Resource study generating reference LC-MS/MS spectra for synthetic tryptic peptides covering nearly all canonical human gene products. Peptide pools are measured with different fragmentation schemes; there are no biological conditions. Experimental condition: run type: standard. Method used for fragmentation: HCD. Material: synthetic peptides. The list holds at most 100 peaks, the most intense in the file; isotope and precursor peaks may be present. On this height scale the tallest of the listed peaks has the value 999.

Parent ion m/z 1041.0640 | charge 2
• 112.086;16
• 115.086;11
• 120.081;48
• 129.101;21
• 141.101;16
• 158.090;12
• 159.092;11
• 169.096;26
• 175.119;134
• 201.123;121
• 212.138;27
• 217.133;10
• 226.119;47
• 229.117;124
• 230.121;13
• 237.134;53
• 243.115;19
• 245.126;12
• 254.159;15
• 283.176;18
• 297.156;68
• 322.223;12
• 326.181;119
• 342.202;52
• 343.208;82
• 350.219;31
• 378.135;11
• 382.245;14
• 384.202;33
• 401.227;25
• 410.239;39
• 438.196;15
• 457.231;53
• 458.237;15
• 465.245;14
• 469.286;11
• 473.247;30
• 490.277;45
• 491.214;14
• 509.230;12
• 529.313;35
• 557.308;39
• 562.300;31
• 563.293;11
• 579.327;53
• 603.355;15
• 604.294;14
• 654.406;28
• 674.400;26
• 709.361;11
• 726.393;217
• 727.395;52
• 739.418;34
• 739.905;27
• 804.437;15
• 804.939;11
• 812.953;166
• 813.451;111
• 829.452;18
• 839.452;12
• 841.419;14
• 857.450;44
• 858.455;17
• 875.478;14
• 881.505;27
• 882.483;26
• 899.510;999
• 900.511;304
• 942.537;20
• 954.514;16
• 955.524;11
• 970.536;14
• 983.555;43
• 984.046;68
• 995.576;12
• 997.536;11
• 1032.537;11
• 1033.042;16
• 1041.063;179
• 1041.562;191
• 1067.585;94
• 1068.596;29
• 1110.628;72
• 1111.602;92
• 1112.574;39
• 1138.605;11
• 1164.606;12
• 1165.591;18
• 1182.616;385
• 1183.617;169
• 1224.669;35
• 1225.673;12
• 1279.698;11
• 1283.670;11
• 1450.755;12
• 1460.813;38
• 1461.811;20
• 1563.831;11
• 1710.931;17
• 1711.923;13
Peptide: DLLDFPRLPDPQALFPAR
How sure: almost certain
Precursor error: +1.4 ppm; Order taken from the database: P6-R7, P11-Q12, P16-A17
Fragment assignments: 112.086 imm. R-NH3 | 120.081 imm. F | 141.101 int. PA-CO | 158.090 y1-NH3 | 169.096 int. PA | 175.119 y1 | 201.123 a2 | 217.133 int. FP-CO | 226.119 int. PQ | 229.117 b2 | 230.121 b2 iso1 | 245.126 int. FP | 254.159 int. PR | 297.156 int. PQA | 326.181 y3-NH3 | 342.202 b3 | 343.208 y3 | 401.227 int. FPR | 410.239 int. PQAL | 438.196 int. PDPQ | 457.231 b4 | 458.237 b4 iso1 | 473.247 y4-NH3 | 490.277 y4 | 557.308 int. PQALF | 579.327 int. PRLPD | 603.355 y5 | 604.294 b5 | 674.400 y6 | 739.418 y13^2+ | 804.437 y14-NH3^2+ | 804.939 y14-NH3^2+ iso1 | 812.953 y14^2+ | 813.451 y14^2+ iso1 | 829.452 a7 | 839.452 b7-H2O | 857.450 b7 | 858.455 b7 iso1 | 882.483 y8-NH3 | 899.510 y8 | 900.511 y8 iso1 | 942.537 a8 | 970.536 b8 | 983.555 y17^2+ | 1032.537 parent-NH3^2+ | 1033.042 parent-NH3^2+ iso1 | 1041.063 parent^2+ | 1041.562 parent^2+ iso1 | 1067.585 b9 | 1068.596 b9 iso1 | 1111.602 y10 | 1164.606 b10-H2O | 1165.591 b10-NH3 | 1182.616 b10 | 1183.617 b10 iso1 | 1224.669 y11 | 1225.673 y11 iso1 | 1460.813 y13-NH3 | 1461.811 y13-NH3 iso1